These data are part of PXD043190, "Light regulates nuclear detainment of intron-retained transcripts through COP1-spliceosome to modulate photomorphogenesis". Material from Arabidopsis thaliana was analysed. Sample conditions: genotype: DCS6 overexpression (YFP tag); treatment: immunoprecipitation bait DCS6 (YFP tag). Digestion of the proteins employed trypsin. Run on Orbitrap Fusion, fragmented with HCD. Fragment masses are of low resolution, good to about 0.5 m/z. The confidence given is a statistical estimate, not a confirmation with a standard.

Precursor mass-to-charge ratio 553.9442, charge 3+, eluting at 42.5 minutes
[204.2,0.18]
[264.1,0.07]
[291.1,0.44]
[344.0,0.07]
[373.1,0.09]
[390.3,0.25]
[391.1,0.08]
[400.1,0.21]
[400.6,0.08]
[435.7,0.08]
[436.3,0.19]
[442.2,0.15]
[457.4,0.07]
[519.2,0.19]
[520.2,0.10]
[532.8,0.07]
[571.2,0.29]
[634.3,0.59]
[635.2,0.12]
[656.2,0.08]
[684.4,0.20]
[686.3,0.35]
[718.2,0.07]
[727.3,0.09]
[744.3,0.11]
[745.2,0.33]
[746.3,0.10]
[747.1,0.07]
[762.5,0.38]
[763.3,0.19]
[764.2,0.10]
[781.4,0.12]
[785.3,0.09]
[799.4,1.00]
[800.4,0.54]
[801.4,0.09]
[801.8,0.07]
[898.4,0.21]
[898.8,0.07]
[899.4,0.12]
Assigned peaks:
* 204.2 = y2
* 291.1 = y3
* 390.3 = y4
* 519.2 = y5
* 634.3 = y6
* 762.5 = y7
* 745.2 = y13++
* 442.2 = b4
* 684.4 = b6
* 799.4 = b7
* 400.1 = b7++
* 898.4 = b8
* 571.2 = b10++
* 781.4 = b7-H2O
* 391.1 = y4 isotope
* 635.2 = y6 isotope
* 763.3 = y7 isotope
* 800.4 = b7 isotope
Best match: IGRDLEDVQDEVSGK
Chance of being right: 0.99
Mass error: -0.2 ppm | Backbone bonds with an ion: 10 of 14 | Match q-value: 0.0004 | Stretches of unproven order: I1-G2, R3-D4, L5-E6, G14-K15